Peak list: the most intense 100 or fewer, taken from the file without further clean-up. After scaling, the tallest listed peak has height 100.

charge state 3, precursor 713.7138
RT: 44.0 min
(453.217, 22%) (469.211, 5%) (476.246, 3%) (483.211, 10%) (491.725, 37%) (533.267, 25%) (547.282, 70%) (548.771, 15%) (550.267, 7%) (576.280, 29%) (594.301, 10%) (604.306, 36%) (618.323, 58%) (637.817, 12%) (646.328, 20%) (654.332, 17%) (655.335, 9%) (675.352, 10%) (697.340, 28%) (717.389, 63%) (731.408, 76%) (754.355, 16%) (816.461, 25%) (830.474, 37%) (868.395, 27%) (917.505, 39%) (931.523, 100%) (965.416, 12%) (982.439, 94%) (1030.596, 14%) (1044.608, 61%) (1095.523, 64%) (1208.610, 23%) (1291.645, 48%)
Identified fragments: 483.211 b9-NH3++ | 491.725 b9++ | 547.282 y5 | 550.267 b5 | 618.323 y6 | 646.328 b12-H2O++ | 697.340 b6 | 731.408 y7 | 754.355 b7 | 830.474 y8 | 868.395 b8 | 931.523 y9 | 965.416 b9-NH3 | 982.439 b9 | 1044.608 y10 | 1095.523 b10 | 1208.610 b11 | 1291.645 b12-H2O
Rank 1: HLSDPFGNNLLTVIAGTAE(me)R
How sure: 70%
Close rivals: HLSDPFGNNLLTVIAGTAER(me) (5%); other (25%)
The doubt is over which residue is modified.
Measured neutral mass: 2138.120 Da

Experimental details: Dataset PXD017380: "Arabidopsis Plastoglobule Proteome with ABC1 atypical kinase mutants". The material is from Arabidopsis thaliana. Sample conditions: strain: Col-0; time: 2.5 weeks growth; medium: soil, 16 hour photoperiod. Peptides were generated by digestion with trypsin. The measurements were made on Q Exactive.